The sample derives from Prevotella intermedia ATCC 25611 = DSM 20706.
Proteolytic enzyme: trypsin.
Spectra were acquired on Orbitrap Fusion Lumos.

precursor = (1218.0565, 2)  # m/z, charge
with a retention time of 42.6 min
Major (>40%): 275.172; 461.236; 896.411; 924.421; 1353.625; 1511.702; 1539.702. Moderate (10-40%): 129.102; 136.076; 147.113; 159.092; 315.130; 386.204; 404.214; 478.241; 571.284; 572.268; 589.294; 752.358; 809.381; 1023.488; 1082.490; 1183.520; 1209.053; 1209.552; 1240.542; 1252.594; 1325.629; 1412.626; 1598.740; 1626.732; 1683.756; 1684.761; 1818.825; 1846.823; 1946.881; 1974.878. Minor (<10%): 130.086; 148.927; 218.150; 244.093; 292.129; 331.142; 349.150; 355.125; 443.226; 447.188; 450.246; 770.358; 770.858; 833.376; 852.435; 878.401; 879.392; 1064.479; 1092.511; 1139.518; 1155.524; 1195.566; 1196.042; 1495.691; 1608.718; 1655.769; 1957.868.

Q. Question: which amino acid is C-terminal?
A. That is lysine (K).

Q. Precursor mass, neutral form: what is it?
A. In daltons, 2434.098, from (m/z − 1.00728) × 2.

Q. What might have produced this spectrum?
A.
  TGYRPSFDVC[Carbamidomethyl]GLWSGYQGEGAK	0.99

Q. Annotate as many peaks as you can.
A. 129.10 (y1-H2O); 130.09 (y1-NH3); 136.08 (immonium Y); 147.11 (y1); 159.09 (immonium W); 218.15 (y2); 244.09 (int GEG); 275.17 (y3); 292.13 (int YQ); 315.13 (int QGE); 331.14 (int C[Carbamidomethyl]GL); 349.15 (int GYQ); 386.20 (y4-H2O); 404.21 (y4); 443.23 (y5-H2O); 447.19 (int PSFD); 450.25 (a4); 461.24 (y5); 478.24 (b4); 571.28 (y6-H2O); 572.27 (y6-NH3); 589.29 (y6); 752.36 (y7); 770.36 (b13^2); 770.86 (b13^2+i); 833.38 (b15-H2O^2); 878.40 (y9-H2O); 879.39 (y9-NH3); 896.41 (y9); 924.42 (b8); 1023.49 (b9); 1064.48 (y10-H2O); 1082.49 (y10); 1155.52 (a10); 1183.52 (b10); 1195.57 (y11); 1209.05 (p-H2O^2); 1209.55 (p-NH3^2); 1240.54 (b11); 1252.59 (y12); 1325.63 (a12); 1353.63 (b12); 1412.63 (y13); 1511.70 (y14); 1539.70 (b13); 1598.74 (a14); 1608.72 (b14-H2O); 1626.73 (b14); 1655.77 (a15); 1683.76 (b15); 1684.76 (b15+i); 1818.83 (a16); 1846.82 (b16); 1946.88 (a17); 1957.87 (y18); 1974.88 (b17)

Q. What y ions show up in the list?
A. y1, y2, y3, y4, y5, y6, y7, y9, y10, y11, y12, y13, y14 and y18.

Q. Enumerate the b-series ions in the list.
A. b4, b8, b9, b10, b11, b12, b13, b14, b15, b16 and b17.